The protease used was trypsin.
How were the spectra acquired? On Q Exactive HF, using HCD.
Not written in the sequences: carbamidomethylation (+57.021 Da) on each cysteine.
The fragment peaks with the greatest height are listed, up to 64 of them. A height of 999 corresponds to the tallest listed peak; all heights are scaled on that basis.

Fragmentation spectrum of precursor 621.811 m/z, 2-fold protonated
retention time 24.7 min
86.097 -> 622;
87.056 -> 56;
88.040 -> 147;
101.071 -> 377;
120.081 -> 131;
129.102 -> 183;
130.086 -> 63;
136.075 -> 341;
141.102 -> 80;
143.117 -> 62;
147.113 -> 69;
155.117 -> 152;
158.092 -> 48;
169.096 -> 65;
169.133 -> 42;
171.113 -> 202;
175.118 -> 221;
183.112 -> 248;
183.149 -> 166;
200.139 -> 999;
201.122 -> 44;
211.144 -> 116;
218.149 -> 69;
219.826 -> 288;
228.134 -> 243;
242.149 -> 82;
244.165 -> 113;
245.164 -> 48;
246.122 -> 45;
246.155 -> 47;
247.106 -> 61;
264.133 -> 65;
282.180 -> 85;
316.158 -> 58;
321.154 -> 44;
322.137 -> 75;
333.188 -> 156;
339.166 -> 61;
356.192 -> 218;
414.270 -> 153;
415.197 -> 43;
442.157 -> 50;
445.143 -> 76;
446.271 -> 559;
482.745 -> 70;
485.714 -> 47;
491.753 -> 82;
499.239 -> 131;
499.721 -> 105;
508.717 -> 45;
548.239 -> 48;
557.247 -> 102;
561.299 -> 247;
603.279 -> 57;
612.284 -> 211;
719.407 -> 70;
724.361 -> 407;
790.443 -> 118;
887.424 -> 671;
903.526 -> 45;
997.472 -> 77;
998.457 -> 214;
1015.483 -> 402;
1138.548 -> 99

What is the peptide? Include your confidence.
NLQYYDLSAR
Confidence in the match: 99%

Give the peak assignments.
* 86.097 = imm L/I
* 87.056 = a1
* 88.040 = imm D
* 101.071 = imm Q
* 136.075 = imm Y
* 158.092 = y1-NH3
* 175.118 = y1
* 183.112 = int LS-H2O
* 200.139 = a2
* 201.122 = int LS
* 228.134 = b2
* 242.149 = int LQ
* 246.155 = y2
* 316.158 = y3-NH3
* 333.188 = y3
* 339.166 = b3-NH3
* 356.192 = b3
* 442.157 = int YYD
* 446.271 = y4
* 499.239 = y8-H2O++
* 561.299 = y5
* 724.361 = y6
* 887.424 = y7
* 998.457 = y8-NH3
* 1015.483 = y8

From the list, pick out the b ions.
b2 and b3.